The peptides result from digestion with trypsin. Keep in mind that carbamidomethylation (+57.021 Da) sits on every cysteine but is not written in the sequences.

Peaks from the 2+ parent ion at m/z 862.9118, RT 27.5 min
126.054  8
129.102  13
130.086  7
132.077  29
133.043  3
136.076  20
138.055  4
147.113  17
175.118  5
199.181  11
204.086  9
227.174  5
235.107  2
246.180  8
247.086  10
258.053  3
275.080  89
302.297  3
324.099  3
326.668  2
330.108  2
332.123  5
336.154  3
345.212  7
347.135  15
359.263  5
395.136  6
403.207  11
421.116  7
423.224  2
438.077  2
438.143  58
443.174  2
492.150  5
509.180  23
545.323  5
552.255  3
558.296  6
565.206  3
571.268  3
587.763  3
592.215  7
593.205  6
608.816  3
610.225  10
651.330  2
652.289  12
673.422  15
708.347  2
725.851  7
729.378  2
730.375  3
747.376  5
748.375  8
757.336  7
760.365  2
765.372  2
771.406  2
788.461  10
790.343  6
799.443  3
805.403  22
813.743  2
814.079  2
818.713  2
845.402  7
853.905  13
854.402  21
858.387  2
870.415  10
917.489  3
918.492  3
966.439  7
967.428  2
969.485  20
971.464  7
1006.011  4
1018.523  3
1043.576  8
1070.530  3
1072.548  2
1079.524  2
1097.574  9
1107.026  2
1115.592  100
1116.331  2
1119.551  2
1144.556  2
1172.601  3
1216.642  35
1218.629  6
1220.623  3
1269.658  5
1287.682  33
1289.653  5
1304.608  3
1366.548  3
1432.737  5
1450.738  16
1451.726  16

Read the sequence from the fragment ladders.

The precursor at m/z 862.9118, charge 2+, has a neutral mass of 1723.809 Da.

y-ion ladder, read starting at the C-terminus, from H2O plus a proton (19.018):
y1 147.113: +128.095 = K
y2 246.180: +99.067 = V
y3 359.263: +113.083 = L/I
y 545.323: +186.060 = a gap that could be W, or A + D, or E + G
y 673.422: +128.099 = K
y 788.461: +115.039 = D
y 917.489: +129.028 = E
y 1018.523: +101.034 = T
y 1115.592: +97.069 = P
y 1216.642: +101.050 = T
y 1287.682: +71.040 = A
y 1450.738: +163.056 = Y
What remains between the final y ion and the whole peptide (MH+)? 274.08 = a gap that could be C(+57.02) + N

In the b series, reading runs from the N-terminus and begins at a proton (1.007):
b2 275.080: +274.073 = a gap that could be C(+57.02) + N
b3 438.143: +163.063 = Y
b4 509.180: +71.037 = A
b5 610.225: +101.045 = T
b 1366.548: +756.323 = residues not identified by this step
Mass difference, last b ion to MH+ minus H2O: 340.26 = residues not identified by this step

Result: <274.073>YATPTEDK<186.060>LVK, incomplete where a mass is shown. Each L may be isoleucine.

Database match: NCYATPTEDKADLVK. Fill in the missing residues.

274.073 Da is NC(cam), whose residues add up to 274.074.
186.060 Da is AD, whose residues add up to 186.064.
Total: 1723.809 Da calculated, 1723.809 Da from the precursor.

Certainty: 99%
Assignments: 147.113 -> y1; 246.180 -> y2; 359.263 -> y3; 545.323 -> y5; 673.422 -> y6; 788.461 -> y7; 917.489 -> y8; 1018.523 -> y9; 1115.592 -> y10; 558.296 -> y10++; 1216.642 -> y11; 608.816 -> y11++; 1287.682 -> y12; 1450.738 -> y13; 275.080 -> b2; 438.143 -> b3; 509.180 -> b4; 610.225 -> b5; 1366.548 -> b12; 129.102 -> y1-H2O; 130.086 -> y1-NH3; 1097.574 -> y10-H2O; 1269.658 -> y12-H2O; 1432.737 -> y13-H2O; 258.053 -> b2-NH3; 421.116 -> b3-NH3; 492.150 -> b4-NH3; 592.215 -> b5-H2O; 593.205 -> b5-NH3; 247.086 -> a2; 853.905 -> precursor-H2O++; 854.402 -> precursor-NH3++; 235.107 -> int. YA; 324.099 -> int. CY; 336.154 -> int. YAT; 395.136 -> int. CYA; 443.174 -> int. PTED; 571.268 -> int. PTEDK; 133.043 -> Imm-C(cam); 136.076 -> Imm-Y; 918.492 -> y8 M+1